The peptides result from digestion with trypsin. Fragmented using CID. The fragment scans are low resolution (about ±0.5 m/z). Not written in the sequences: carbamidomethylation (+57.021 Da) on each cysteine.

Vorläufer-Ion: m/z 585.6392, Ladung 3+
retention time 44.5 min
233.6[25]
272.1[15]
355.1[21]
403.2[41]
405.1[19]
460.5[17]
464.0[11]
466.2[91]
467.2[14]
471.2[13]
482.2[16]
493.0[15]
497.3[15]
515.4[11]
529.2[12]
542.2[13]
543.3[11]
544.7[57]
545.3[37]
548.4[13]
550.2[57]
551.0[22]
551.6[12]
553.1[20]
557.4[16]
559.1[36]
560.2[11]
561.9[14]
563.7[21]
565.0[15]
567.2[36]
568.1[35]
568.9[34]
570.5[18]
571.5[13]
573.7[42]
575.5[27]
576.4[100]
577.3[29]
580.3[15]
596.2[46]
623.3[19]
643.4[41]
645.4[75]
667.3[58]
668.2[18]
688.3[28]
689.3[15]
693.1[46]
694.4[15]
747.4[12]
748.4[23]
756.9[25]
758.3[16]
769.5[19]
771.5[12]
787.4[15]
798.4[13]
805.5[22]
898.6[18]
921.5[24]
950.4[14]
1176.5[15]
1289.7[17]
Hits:
1) PEAGAAVAPADPELPPPR (near certain, 99%)
Modified residues: none | Monoisotopic mass: 1753.8999 Da | Mass error: -2.3 ppm | Matched intensity: 35% | Backbone bonds with an ion: 8 of 17 | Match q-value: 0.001 | Observed mass: 1753.896 Da | Specificity: one end was not made by the enzyme
Peak identities:
y4(2+) 233.6
y2 272.1
b4 355.1
y7(2+) 403.2
y4 466.2
y4 isotope 467.2
b6 497.3
b12-18(2+) 515.4
y10(2+) 544.7
b7 596.2
b14(2+) 645.4
b8 667.3
b8 isotope 668.2
y7-18 787.4
y7 805.5
b11 950.4
b13 1176.5
b14 1289.7